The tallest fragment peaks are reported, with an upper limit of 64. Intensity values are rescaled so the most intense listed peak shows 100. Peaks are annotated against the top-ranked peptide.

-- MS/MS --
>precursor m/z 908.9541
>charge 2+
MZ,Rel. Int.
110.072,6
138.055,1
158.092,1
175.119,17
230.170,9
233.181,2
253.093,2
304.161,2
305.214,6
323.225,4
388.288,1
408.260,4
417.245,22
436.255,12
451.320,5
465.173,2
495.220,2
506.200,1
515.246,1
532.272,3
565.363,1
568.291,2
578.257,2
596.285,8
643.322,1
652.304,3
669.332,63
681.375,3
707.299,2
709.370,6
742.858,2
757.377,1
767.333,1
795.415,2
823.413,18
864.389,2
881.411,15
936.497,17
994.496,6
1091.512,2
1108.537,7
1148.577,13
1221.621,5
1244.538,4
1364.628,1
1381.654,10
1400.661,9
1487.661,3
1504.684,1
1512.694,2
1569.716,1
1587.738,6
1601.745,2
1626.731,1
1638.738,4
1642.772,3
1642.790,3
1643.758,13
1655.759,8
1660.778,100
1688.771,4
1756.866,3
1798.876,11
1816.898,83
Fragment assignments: prec = 1816.898 | y(5) = 669.332 | y(3) = 417.245 | b(4) = 823.413 | y(1) = 175.119 | b(5) = 936.497 | y(7) = 881.411 | b(7) = 1148.577 | b(1) = 436.255 | y(11) = 1381.654 | b(9) = 1400.661 | b(2) = 596.285 | y(9) = 1108.537 | tag ion = 305.214 | imm H = 110.072 | b(3) = 709.370 | y(8) = 994.496 | y(10) = 1221.621 | a(1) = 408.260 | y(4) = 532.272 | y(5)-NH3 = 652.304 | a(3) = 681.375 | b(11) = 1642.790 | y(9)-NH3 = 1091.512 | PDHD internal = 465.173 | PDHDL internal = 578.257 | DH internal = 253.093 | PDHDLE internal = 707.299 | y(7)-NH3 = 864.389 | y(2) = 304.161 | a(2) = 568.291 | a(4) = 795.415 | HDLE internal = 495.220 | b(10)(2+) = 757.377 | y(11)-NH3 = 1364.628 | y(6)-NH3 = 767.333 | y(1)-NH3 = 158.092 | y(4)-NH3 = 515.246 | b(8)(2+) = 643.322
First choice: [TMTpro]-MC[Carbamidomethyl]INLPDHDLER (prob. 0.99)
PTMs: a TMTpro tag on the N-terminus and carbamidomethylation on C2; Elemental formula: C70[13C]7H126N20[15N]2O24S2; Monoisotopic mass: 1815.8932 Da; Error: +0.2 ppm; Intensity explained: 65%; Cleavages seen: 10 of 11; From protein: Cytochrome b-c1 complex subunit 1, mitochondrial (LOC103055348, A0A9F2MWI5); Neutral mass: 1815.894 Da; Residues whose order the peaks leave open: P6-D7

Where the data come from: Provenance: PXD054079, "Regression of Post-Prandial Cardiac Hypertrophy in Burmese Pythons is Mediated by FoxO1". Species of origin: Python bivittatus. Sample conditions: material: heart ventricle tissue; mixed: pooled feeding timepoints (TMT multiplex). The protein sample was treated with trypsin for digestion. MS/MS acquired on Q Exactive HF-X. Charge deconvolution was applied to those fragments whose charge was readable.